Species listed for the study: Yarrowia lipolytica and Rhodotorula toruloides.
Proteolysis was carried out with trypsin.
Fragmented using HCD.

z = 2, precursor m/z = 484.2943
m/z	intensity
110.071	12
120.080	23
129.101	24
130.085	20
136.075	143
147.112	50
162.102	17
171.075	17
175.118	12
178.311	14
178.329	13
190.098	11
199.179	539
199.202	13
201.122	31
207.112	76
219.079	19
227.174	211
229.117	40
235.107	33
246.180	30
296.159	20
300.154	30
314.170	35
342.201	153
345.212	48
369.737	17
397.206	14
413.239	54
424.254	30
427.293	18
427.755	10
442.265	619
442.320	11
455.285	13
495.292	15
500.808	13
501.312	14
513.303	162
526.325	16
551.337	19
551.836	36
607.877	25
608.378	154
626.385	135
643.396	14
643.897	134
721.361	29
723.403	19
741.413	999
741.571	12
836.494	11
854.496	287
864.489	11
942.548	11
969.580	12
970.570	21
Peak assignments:
m/z 147.112: y1 +K
m/z 345.212: y3 +PT
m/z 442.265: y4 +P
m/z 513.303: y5 +A
m/z 626.385: y6 +L
m/z 741.413: y7 +D
m/z 854.496: y8 +L
m/z 427.755: y8²⁺
m/z 227.174: b2 +IL
m/z 342.201: b3 +D
m/z 455.285: b4 +L
m/z 526.325: b5 +A
m/z 129.101: y1-H2O
m/z 130.085: y1-NH3
m/z 424.254: y4-H2O
m/z 495.292: y5-H2O
m/z 608.378: y6-H2O
m/z 723.403: y7-H2O
m/z 836.494: y8-H2O
m/z 199.179: a2
m/z 427.293: a4
m/z 201.122: LD-CO internal
m/z 229.117: LD internal
m/z 296.159: PPT internal
m/z 300.154: DLA internal
m/z 397.206: DLAP internal
m/z 413.239: LDLA internal
Matches: {"ILDLAPPTK": "99%"}
Formula: C45H78N10O13
Calculated monoisotopic mass: 966.5750 Da
Precursor mass error: -1.0 ppm
Bond coverage: 7 of 8